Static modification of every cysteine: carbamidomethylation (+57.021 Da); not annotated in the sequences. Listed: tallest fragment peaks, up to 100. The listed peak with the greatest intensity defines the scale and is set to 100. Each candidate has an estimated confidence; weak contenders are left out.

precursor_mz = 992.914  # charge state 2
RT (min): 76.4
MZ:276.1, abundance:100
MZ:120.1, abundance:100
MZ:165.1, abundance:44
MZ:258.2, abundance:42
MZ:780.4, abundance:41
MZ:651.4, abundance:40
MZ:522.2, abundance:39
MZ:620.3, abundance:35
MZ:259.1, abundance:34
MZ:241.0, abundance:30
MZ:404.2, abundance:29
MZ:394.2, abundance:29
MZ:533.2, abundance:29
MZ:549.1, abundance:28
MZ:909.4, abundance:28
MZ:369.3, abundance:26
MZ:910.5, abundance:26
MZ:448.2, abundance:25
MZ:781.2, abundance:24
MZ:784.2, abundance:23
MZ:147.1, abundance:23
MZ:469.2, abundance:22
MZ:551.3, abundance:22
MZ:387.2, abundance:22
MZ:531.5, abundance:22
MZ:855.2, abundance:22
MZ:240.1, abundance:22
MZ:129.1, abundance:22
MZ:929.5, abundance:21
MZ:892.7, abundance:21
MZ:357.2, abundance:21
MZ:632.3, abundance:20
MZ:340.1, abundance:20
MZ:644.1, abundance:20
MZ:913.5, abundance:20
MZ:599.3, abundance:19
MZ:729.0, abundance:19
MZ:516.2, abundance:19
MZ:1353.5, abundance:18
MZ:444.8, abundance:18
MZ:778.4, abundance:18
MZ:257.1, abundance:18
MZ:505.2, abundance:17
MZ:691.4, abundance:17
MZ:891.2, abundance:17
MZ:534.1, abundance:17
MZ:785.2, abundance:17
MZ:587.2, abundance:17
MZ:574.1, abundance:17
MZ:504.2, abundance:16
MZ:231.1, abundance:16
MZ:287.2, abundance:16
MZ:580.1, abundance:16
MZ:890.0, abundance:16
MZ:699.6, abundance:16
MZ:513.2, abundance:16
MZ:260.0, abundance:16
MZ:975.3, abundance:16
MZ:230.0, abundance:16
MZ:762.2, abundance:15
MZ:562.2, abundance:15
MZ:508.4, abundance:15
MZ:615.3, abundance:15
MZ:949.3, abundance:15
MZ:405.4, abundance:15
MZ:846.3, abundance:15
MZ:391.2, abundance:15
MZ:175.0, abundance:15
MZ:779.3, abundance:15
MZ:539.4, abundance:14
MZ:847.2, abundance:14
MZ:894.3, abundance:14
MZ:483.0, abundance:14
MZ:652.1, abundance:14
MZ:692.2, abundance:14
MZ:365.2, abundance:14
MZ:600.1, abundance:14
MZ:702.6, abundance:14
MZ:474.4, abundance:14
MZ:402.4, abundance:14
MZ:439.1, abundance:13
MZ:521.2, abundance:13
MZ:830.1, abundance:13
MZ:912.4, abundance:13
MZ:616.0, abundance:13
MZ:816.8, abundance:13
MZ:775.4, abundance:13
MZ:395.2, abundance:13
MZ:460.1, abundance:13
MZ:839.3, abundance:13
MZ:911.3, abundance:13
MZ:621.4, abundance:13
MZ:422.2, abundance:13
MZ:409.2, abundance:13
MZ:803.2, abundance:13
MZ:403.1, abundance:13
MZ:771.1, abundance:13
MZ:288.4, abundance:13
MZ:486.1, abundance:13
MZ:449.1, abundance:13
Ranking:
1. FQQEVEEWEEEQSCK (confidence 0.99)
PTMs: only the fixed ones; Calculated monoisotopic mass: 1983.8156 Da; Bond coverage: 10 of 14; From protein: Ubiquitin carboxyl-terminal hydrolase 28 (Usp28, Q5I043); Organism: Mus musculus; Precursor neutral mass: 1983.813 Da; Residues the ladder does not order: F1-Q2, E6-W8, S13-C14
Assignments: 129.1 (y1-H2O); 147.1 (y1); 258.2 (b2-H2O); 276.1 (b2); 387.2 (b3-NH3); 394.2 (y3); 404.2 (b3); 504.2 (y4-H2O); 505.2 (a4 or y4-NH3); 516.2 (b4-NH3); 522.2 (y4); 533.2 (b4); 615.3 (b5-NH3); 632.3 (b5); 651.4 (y5); 780.4 (y6); 781.2 (y6 M+1); 909.4 (y7); 1353.5 (y10)

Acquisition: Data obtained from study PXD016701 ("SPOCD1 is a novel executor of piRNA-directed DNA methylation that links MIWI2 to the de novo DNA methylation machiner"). Biological source: Mus musculus. Digested with trypsin. MS2 spectra: HCD, acquired on Orbitrap Fusion Lumos. MS2 resolution: low (0.5 m/z tolerance).